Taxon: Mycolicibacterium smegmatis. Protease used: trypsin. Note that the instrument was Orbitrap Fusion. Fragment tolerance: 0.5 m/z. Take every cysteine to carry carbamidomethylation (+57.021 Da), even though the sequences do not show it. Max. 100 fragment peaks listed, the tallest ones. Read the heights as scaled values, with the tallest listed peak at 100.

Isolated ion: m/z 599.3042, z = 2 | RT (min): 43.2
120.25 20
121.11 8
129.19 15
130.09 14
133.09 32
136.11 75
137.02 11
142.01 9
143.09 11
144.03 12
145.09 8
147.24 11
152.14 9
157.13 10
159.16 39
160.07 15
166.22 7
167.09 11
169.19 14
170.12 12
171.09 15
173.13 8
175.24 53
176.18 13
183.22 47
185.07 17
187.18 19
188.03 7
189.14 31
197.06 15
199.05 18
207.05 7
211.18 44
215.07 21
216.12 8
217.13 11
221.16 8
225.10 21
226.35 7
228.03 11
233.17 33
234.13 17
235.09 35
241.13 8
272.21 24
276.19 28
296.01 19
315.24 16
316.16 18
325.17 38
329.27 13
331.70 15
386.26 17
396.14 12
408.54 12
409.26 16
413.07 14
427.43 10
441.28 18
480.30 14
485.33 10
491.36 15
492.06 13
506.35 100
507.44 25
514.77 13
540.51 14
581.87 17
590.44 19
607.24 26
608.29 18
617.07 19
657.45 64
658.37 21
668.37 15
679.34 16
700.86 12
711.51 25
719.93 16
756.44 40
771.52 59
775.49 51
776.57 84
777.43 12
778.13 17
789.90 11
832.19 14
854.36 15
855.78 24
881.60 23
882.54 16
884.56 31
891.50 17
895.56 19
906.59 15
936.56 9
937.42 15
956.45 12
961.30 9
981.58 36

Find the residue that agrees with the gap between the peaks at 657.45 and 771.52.
Subtraction gives 114.07, which matches the residue mass of asparagine (N) (114.04).

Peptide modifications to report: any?
No reportable modification.

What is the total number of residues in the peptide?
Residues: 10.

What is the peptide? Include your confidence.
{"DTPLNPFHTR": 0.99}

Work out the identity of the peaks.
120.25 is imm(F), 175.24 is y1, 189.14 is a2, 217.13 is b2, 276.19 is y2, 329.27 is y5(2+), 386.26 is y6(2+), 409.26 is b4-H2O, 427.43 is b4, 491.36 is y8(2+), 590.44 is parent-H2O(2+), 657.45 is y5, 658.37 is y5 13C, 771.52 is y6, 884.56 is y7, 981.58 is y8

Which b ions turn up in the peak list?
b2 and b4.

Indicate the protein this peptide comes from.
Probable S-adenosylmethionine-dependent methyltransferase MSMEG_2350/MSMEI_2290 (MSMEG_2350, A0QUV5), residues 154 to 163.

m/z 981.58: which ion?
What appears at m/z 981.58 is y8, namely the last 8 residues (PLNPFHTR), charge 1+.